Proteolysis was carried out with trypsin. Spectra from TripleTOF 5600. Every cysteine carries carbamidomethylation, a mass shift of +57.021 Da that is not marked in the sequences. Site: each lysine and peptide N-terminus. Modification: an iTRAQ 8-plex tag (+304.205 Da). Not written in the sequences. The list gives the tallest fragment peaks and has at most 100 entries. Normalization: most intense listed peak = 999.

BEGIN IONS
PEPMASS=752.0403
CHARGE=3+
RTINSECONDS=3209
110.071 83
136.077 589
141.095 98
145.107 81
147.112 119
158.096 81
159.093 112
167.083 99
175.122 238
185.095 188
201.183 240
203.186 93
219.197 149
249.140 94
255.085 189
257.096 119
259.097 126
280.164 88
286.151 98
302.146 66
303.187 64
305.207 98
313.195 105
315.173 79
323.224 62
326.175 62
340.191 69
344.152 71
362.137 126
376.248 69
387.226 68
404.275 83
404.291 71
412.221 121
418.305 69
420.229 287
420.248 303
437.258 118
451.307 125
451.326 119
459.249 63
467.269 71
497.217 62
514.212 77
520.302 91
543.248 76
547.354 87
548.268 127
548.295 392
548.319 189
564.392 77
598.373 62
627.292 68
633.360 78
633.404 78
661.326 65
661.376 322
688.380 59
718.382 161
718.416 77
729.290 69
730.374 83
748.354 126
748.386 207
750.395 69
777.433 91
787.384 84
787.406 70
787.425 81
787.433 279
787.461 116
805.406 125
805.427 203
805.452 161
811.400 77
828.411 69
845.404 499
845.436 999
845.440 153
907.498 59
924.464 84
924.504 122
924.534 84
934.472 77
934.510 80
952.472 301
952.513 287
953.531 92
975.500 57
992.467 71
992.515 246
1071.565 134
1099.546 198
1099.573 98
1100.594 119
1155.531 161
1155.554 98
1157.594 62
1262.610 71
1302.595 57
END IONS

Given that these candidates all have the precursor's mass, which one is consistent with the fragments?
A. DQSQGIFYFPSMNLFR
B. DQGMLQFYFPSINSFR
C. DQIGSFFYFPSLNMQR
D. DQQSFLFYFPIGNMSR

Answer: C
Matched b and y ion counts: 3 for A, 2 for B, 12 for C and 2 for D.

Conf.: confident, 99%
Matched peaks: immonium Y = 136.077, y1-NH3 = 158.096, y1 = 175.122, y2-NH3 = 286.151, internal PSLN = 412.221, b1 = 420.248, a2 = 520.302, y4 = 548.268, b2 = 548.295, a3 = 633.404, b3 = 661.376, b4 = 718.416, y6-H2O = 730.374, y6 = 748.386, b5-H2O = 787.425, b5 = 805.427, y7-NH3 = 828.411, y14-NH3²⁺ = 845.404, y7 = 845.436, b6-H2O = 934.510, b6 = 952.513, y8 = 992.515, b7 = 1099.573, y9 = 1155.554